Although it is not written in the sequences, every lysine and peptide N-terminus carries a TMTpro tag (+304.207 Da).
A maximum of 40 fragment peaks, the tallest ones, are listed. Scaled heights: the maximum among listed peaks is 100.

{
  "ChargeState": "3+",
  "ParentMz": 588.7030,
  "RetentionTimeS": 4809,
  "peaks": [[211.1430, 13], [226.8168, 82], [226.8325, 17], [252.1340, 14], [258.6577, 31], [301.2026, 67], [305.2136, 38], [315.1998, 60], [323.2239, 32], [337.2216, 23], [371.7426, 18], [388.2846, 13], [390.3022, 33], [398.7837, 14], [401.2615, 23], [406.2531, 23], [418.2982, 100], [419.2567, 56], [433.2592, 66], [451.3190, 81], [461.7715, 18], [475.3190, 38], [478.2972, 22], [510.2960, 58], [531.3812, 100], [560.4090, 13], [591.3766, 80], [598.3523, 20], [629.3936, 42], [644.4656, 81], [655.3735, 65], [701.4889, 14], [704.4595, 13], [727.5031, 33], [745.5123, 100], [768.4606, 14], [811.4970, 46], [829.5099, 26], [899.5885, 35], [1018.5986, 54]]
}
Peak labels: internal PL (211.14); internal PGP (252.13); whole tag (305.21); a1 (390.30); y5-CH4SO²⁺ (401.26); b1 (418.30); y5²⁺ (433.26); y1 (451.32); y6²⁺ (461.77); y7-CH4SO²⁺ (478.30); y7²⁺ (510.30); b2 (531.38); y3-CH4SO (591.38); y2 (598.35); b3 (644.47); y3 (655.37); y4-CH4SO (704.46); b4-H2O (727.50); b4 (745.51); y4 (768.46); b6 (899.59)
Rank 1: IILTPGPLGM[Oxidation]K
Confidence: almost certain, 99%
Modifications: oxidation on M10
Chemical formula: C69[13C]14H144N14[15N]4O20S
Backbone bonds with an ion: 10 of 10
Protein match: cysteine synthase (Bd1710, Q6MMC6)
Organism: Bdellovibrio bacteriovorus
Measured neutral mass: 1763.087 Da
Order not shown by the fragments: none

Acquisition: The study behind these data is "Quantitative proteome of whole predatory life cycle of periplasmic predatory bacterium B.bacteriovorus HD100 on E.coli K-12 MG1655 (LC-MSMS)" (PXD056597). Material from Bdellovibrio bacteriovorus HD100 was analysed. Experimental condition: strain: HD100 and K-12 MG1655; material: cell pellet; genotype: wild type; medium: Ca/HEPES buffer. Proteins were proteolysed with trypsin. MS/MS acquired on Orbitrap Fusion Lumos.